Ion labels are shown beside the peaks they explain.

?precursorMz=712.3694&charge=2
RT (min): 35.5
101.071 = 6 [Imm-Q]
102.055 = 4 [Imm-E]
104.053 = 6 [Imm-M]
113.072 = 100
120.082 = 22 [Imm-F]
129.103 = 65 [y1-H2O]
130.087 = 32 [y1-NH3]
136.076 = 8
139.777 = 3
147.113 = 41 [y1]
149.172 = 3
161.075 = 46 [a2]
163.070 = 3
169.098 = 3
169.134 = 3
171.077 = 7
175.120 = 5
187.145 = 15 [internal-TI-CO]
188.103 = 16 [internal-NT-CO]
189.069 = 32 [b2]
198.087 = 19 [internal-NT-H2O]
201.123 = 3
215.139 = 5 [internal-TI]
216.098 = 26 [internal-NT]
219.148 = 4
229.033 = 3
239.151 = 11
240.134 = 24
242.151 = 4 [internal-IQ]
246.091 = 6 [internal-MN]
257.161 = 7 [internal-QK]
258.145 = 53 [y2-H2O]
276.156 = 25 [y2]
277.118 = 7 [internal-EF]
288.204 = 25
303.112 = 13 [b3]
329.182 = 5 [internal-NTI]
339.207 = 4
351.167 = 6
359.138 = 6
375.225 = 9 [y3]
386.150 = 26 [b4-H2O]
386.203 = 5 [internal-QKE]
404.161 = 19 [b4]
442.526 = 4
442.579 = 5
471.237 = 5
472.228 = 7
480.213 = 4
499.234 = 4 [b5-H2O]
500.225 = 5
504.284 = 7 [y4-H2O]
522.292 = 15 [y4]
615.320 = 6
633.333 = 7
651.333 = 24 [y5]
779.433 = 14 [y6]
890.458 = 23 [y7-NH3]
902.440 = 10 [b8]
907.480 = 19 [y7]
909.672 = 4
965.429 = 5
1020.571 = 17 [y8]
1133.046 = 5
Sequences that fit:
#1 GMNTIQKEFVEK (prob. 99%)
Mods: none; Formula: C62H102N16O20S; Precursor mass error: +4.6 ppm; Cleavages seen: 10 of 11; From protein: Cytochrome bd ubiquinol oxidase subunit 1 (cydA, A0A0B7GTI3)

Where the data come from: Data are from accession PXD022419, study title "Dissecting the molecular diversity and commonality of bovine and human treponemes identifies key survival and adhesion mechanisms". Comparative genomics of bovine digital dermatitis treponemes, human treponemes and a bovine gastrointestinal treponeme, supported by shotgun proteomics of the sequenced strains grown in routine culture. Proteomes were used to confirm expression of genes unique to bovine strains, such as the phosphate utilisation cluster and the mannuronic acid sugar pathway. Conditions of this sample: material: cell pellet. For digestion, trypsin was used. Measured on Q Exactive.